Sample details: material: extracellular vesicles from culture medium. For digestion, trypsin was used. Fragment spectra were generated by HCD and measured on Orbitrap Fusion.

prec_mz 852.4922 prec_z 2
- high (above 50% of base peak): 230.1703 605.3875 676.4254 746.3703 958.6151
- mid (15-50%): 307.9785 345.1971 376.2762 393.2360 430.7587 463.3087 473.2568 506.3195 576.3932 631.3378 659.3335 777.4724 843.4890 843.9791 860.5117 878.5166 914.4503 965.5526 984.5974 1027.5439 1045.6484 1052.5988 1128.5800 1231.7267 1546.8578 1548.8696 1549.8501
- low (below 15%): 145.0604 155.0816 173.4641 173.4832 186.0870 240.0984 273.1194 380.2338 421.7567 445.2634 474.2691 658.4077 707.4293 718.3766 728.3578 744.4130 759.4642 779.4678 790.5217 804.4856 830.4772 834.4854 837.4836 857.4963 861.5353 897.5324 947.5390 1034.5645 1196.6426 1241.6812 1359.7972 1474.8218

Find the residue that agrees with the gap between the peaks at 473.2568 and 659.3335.
Observed difference: 186.0767. Matching residue: tryptophan (W). Residue mass: 186.0793.

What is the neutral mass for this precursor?
1702.970 Da, i.e. (m/z − 1.00728) × 2.

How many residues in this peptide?
It has 11 residues.

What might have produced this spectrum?
[+229.1629]-DQWSPALTISK[+229.1629] (near certain)

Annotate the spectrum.
  230.1703 whole tag
  345.1971 b(1)
  376.2762 y(1)
  445.2634 a(2)
  463.3087 y(2)
  473.2568 b(2)
  576.3932 y(3)
  631.3378 a(3)
  659.3335 b(3)
  718.3766 a(4)
  728.3578 b(4)-18
  746.3703 b(4)
  790.5217 y(5)
  843.4890 precursor-18(2+)
  843.9791 precursor-17(2+)
  914.4503 b(6)
  958.6151 y(7)
  1027.5439 b(7)
  1045.6484 y(8)
  1128.5800 b(8)
  1231.7267 y(9)
  1241.6812 b(9)
  1359.7972 y(10)

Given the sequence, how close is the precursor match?
The mass error is +2.3 ppm, as the calculated m/z is 852.4903.